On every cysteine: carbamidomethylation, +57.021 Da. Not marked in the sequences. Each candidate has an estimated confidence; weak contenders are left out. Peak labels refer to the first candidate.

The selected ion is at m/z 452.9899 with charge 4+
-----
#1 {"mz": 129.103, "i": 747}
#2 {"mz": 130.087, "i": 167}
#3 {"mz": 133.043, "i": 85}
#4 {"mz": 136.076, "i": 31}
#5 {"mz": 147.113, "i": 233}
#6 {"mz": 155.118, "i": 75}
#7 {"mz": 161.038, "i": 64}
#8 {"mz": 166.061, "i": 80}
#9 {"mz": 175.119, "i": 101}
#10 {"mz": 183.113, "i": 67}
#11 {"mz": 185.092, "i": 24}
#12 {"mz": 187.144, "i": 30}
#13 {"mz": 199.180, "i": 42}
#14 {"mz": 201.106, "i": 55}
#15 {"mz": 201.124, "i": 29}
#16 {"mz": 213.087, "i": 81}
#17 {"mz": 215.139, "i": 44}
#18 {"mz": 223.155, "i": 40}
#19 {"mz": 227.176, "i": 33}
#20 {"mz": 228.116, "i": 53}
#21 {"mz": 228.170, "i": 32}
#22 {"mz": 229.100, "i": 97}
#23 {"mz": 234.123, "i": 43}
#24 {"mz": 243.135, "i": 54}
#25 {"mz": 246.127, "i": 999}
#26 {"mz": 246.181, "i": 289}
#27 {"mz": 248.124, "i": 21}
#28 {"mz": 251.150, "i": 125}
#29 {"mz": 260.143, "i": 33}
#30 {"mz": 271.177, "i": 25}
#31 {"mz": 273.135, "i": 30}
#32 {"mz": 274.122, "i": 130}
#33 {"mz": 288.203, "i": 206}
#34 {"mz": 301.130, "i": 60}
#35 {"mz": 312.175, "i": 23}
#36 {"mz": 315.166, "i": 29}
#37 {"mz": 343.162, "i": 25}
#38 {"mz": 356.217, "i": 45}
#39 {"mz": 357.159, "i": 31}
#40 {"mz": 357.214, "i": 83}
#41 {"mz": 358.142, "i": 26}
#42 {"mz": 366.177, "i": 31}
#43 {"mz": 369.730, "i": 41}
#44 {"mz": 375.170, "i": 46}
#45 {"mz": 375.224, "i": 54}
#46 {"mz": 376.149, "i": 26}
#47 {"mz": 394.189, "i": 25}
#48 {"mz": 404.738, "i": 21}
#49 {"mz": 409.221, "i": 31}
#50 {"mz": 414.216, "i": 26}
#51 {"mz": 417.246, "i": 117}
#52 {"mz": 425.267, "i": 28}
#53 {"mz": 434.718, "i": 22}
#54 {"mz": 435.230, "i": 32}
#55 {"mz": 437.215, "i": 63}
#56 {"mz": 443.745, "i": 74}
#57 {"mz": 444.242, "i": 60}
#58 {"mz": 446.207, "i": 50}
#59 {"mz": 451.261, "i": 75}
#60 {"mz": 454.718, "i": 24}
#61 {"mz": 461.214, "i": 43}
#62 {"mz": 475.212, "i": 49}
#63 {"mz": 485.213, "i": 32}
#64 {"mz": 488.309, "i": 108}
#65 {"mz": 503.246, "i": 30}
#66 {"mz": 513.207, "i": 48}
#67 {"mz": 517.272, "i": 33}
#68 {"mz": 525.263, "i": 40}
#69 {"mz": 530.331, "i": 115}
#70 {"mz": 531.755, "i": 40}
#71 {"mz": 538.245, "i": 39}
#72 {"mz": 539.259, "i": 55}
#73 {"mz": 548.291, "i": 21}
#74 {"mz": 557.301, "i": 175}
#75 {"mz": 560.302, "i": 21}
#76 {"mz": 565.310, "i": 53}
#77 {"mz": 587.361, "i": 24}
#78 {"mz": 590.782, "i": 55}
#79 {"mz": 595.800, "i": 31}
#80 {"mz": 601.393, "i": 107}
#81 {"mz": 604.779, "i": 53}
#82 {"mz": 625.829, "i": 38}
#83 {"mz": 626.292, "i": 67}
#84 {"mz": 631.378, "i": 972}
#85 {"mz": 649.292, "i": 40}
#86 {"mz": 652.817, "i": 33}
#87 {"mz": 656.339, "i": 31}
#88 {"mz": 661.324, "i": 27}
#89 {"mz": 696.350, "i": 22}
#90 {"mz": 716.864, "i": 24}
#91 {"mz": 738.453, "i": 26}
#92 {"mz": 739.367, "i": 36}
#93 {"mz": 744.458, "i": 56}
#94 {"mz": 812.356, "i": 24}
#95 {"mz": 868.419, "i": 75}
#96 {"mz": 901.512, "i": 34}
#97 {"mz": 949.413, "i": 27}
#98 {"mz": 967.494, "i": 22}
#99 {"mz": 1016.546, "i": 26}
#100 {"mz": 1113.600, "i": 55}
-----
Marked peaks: 129.103 is y1-H2O, 130.087 is y1-NH3, 136.076 is imm(Y), 147.113 is y1, 228.170 is y2-H2O, 246.181 is y2, 260.143 is b2, 315.166 is int KAD, 356.217 is int LIE, 357.214 is y3-H2O, 366.177 is int DIH, 369.730 is y6^2, 375.224 is y3, 376.149 is int PDY, 414.216 is int YHL, 437.215 is int ADIH, 446.207 is b4, 451.261 is y7^2, 454.718 is b8^2, 488.309 is y4, 513.207 is int HPDY, 517.272 is y13^3, 548.291 is y9-H2O^2, 557.301 is y9^2, 601.393 is y5, 604.779 is b10^2, 625.829 is y10^2, 626.292 is int PDYHL, 661.324 is b11^2, 696.350 is b6, 738.453 is y6, 901.512 is y7, 1016.546 is y8, 1113.600 is y9
Rank 1: MKADIHPDYHLIEVK
Confidence in the match: fairly high, 95%
Molecular formula: C82H129N21O23S; Calculated mass: 1807.9291 Da; Precursor error: +0.8 ppm; Backbone bonds with an ion: 12 of 14; Organism: Paracoccus denitrificans; Precursor neutral mass: 1807.930 Da
Likely interfering peptide: CITIEIR, 2+, precursor 452.75. Ions: 175.119 is y1, 274.122 is b2, 288.203 is y2, 375.170 is b3, 417.246 is y3, 530.331 is y4, 631.378 is y5, 744.458 is y6

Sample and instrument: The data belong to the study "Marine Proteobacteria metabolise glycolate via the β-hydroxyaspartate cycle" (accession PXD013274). The sample was obtained from Paracoccus denitrificans PD1222. Sample conditions: strain: PD1222; material: cells; time: mid-exponential phase; extract: SDS lysate, tryptic peptides (SP3). Protein digestion was performed with trypsin. These spectra were measured on Q Exactive.